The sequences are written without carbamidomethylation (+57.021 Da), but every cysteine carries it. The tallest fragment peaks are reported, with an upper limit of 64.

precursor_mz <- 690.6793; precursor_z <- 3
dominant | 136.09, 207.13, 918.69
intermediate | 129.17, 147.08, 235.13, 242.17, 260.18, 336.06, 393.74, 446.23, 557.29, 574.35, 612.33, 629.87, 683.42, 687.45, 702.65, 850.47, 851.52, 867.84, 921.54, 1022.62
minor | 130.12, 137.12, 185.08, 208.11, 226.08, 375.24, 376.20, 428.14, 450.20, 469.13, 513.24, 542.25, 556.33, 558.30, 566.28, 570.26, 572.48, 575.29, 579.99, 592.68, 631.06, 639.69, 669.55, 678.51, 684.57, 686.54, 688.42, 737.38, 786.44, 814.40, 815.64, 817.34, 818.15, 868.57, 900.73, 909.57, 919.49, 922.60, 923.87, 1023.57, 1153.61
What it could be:
1. AYTTTEHLMTAYLQADLK	confident
PTMs: none | Calculated monoisotopic mass: 2069.0139 Da | Bond coverage: 14 of 17 | Protein: TonB-dependent receptor (N4G62_09630, A0ABU5LQV5) | Residues: 563-580 | Residues the ladder does not order: A1-Y2, T5-E6, H7-L8
Peaks accounted for:
- immonium Y, 136.09
- a2, 207.13
- y16^2, 918.69
- b2, 235.13
- y2, 260.18
- y6, 687.45
- y9, 1022.62
- y5, 574.35
- y7, 850.47
- y5-NH3, 557.29
- y4, 446.23
- b12-H2O^2, 683.42
- y12^2, 702.65
- y1, 147.08
- y8, 921.54
- b3, 336.06
- y1-H2O, 129.17
- y2-H2O, 242.17
- y7+i, 851.52
- y15^2, 867.84
- y10, 1153.61
- y9+i, 1023.57
- y6+i, 688.42
- y5-H2O, 556.33
- b10-H2O^2, 566.28
- b7-H2O, 786.44
- y3, 375.24
- y8+i, 922.60
- y14^2, 817.34
- y5-NH3+i, 558.30
- y16-H2O^2, 909.57

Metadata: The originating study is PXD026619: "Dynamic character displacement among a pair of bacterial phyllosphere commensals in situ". Species listed for the study: Rhizobium sp. Leaf68 and Sphingomonas sp. Leaf257. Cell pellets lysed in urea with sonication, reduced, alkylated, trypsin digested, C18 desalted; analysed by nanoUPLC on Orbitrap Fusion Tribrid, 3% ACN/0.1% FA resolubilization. The proteins had been digested by trypsin. Acquired on Orbitrap Fusion with HCD. Fragments were measured at unit resolution, so match them within 0.5 m/z.